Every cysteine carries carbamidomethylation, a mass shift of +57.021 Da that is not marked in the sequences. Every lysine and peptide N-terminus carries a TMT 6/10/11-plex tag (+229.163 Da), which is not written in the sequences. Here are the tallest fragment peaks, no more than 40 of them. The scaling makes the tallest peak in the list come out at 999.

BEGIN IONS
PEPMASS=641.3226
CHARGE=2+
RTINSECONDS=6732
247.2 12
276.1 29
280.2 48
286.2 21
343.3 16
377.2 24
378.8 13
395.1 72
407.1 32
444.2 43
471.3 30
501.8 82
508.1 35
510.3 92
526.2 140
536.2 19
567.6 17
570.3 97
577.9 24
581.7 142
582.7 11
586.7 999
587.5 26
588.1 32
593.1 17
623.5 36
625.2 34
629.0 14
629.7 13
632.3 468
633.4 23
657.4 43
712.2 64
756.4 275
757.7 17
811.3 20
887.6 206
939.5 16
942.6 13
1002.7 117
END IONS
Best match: IQVSVMDCT - very strong
Modifications: only the fixed ones; Formula: C50[13C]4H93N12[15N]O18S2; Calculated monoisotopic mass: 1280.6307 Da; Error: -0.1 ppm; Backbone bonds with an ion: 7 of 8; Observed mass: 1280.631 Da; Termini: one end was not made by the enzyme
Ion assignments:
280.2: y2
343.3: b1
377.2: y3-H2O
395.1: y3
471.3: b2
508.1: y4-H2O
526.2: y4
570.3: b3
625.2: y5
632.3: prec-H2O++
657.4: b4
712.2: y6
756.4: b5
811.3: y7
887.6: b6
1002.7: b7

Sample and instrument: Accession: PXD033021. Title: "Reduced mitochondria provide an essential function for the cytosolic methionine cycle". Organism of origin: Paratrimastix pyriformis. Sample details: material: cells; tmt channels: differential centrifugation subcellular fractions (LOPIT). Digestion: trypsin. Peptides were fragmented with CID and the spectra were recorded on Orbitrap Fusion. Fragments were measured at unit resolution, so match them within 0.5 m/z.